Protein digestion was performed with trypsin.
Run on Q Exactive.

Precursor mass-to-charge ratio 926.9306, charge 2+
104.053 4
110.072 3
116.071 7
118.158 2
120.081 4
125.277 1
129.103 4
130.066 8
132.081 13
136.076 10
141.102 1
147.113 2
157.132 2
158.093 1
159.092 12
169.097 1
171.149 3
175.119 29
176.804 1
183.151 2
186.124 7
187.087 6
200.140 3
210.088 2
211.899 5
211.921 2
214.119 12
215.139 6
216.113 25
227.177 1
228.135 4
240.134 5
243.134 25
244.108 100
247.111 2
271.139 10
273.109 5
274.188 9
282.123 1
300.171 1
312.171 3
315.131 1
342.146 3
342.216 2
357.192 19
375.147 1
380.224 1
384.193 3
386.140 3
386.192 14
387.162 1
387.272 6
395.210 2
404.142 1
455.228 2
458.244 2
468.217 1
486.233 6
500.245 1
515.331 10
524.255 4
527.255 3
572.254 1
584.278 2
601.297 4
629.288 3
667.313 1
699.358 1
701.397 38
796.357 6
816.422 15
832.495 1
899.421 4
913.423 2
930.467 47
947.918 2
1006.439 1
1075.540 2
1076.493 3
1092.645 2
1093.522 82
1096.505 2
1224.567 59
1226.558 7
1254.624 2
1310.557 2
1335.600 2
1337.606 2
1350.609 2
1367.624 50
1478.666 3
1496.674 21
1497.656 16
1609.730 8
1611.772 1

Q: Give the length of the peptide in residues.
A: The peptide has 15 residues.

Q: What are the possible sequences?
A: GWLEE[Methyl]MYNDGEQLVR (strong)

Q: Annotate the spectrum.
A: 104.05 -> immonium M, 136.08 -> immonium Y, 158.09 -> y1-17, 159.09 -> immonium W, 175.12 -> y1, 215.14 -> int. LE-28, 216.11 -> a2, 243.13 -> int. LE, 244.11 -> b2, 273.11 -> int. EE[Methyl], 274.19 -> y2, 300.17 -> int. WL, 315.13 -> int. GEQ, 357.19 -> b3, 386.19 -> int. LEE[Methyl], 387.27 -> y3, 486.23 -> b4, 515.33 -> y4, 601.30 -> a5, 629.29 -> b5, 701.40 -> y6, 816.42 -> y7, 930.47 -> y8, 1076.49 -> y9-17, 1093.52 -> y9, 1224.57 -> y10, 1350.61 -> y11-17, 1367.62 -> y11, 1478.67 -> y12-18, 1496.67 -> y12

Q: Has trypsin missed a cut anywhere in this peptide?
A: Missed cleavages: none.